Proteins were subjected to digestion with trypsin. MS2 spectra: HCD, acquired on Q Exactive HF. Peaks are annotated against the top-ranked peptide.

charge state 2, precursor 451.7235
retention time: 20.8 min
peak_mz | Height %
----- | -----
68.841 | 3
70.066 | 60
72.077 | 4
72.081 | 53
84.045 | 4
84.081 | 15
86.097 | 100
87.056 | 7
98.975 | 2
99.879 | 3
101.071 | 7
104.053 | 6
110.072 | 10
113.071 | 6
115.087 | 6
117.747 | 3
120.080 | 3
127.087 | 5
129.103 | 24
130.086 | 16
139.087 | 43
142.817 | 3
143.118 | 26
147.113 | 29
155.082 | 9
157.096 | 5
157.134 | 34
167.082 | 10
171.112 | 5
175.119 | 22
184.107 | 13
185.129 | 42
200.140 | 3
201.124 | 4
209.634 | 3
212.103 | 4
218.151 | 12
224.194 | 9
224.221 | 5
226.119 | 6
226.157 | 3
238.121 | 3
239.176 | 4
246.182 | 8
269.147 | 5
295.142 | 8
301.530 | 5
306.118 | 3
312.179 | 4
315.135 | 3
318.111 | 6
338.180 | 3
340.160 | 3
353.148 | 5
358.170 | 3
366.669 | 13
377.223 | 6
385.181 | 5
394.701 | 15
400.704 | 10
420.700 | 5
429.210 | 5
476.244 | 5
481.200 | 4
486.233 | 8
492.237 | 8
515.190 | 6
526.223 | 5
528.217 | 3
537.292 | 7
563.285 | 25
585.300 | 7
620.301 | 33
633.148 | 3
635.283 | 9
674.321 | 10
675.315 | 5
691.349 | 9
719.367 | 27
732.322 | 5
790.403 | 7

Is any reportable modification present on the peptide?
Reportable modification: yes; carbamidomethylation on the N-terminus.

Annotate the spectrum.
y1 +K (147.11) | y2 +V (246.18) | y3 +M (377.22) | y5 +AD (563.29) | y6 +Q (691.35) | y7++ +P (394.70) | b2 +(cam)-GP (212.10) | b3 +Q (340.16) | b5 +AD (526.22) | y1-H2O (129.10) | y1-NH3 (130.09) | y6-NH3 (674.32) | a1 (87.06) | a2 (184.11) | int(ADM) (318.11) | imm(P) (70.07) | imm(V) (72.08) | imm(Q-NH3) (84.05) | imm(K-NH3) (84.08) | imm(Q) (101.07) | imm(M) (104.05)

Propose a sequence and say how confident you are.
- (cam)-GPQADMVK (90%)